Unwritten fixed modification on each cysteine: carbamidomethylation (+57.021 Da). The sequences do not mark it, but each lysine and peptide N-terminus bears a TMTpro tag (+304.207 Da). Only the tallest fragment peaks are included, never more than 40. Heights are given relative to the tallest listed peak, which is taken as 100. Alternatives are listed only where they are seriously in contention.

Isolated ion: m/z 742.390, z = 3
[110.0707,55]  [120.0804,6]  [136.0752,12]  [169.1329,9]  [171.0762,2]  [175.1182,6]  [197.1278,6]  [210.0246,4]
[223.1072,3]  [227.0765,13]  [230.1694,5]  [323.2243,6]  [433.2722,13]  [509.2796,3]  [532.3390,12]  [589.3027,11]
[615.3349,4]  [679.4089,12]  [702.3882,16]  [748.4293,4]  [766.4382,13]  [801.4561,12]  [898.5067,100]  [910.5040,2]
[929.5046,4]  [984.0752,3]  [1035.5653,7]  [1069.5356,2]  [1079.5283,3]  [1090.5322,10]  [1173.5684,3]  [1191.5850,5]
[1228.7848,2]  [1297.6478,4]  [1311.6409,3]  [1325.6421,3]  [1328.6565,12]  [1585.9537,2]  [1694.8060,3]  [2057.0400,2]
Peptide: QVFSYCTHPVLSGGAAAR
Match probability: 99%
PTMs: only the fixed ones
Formula: C92[13C]7H154N26[15N]2O28S
Monoisotopic mass: 2224.1384 Da
Backbone bonds with an ion: 11 of 17
Residues the ladder does not order: C6-T7, S12-A17
Ion assignments:
y10 898.5067
immonium H 110.0707
y8 702.3882
b4 766.4382
b1 433.2722
y9 801.4561
b2 532.3390
b3 679.4089
immonium Y 136.0752
y7 589.3027
int PV-CO 169.1329
y11 1035.5653
int PV 197.1278
immonium F 120.0804
y1 175.1182
b5 929.5046
b4-H2O 748.4293
y11-H2O 2+ 509.2796

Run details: Digestion protease: trypsin. Source instrument: Orbitrap Exploris 480. Fragment m/z values are singly charged equivalents where a charge could be assigned, and as recorded otherwise.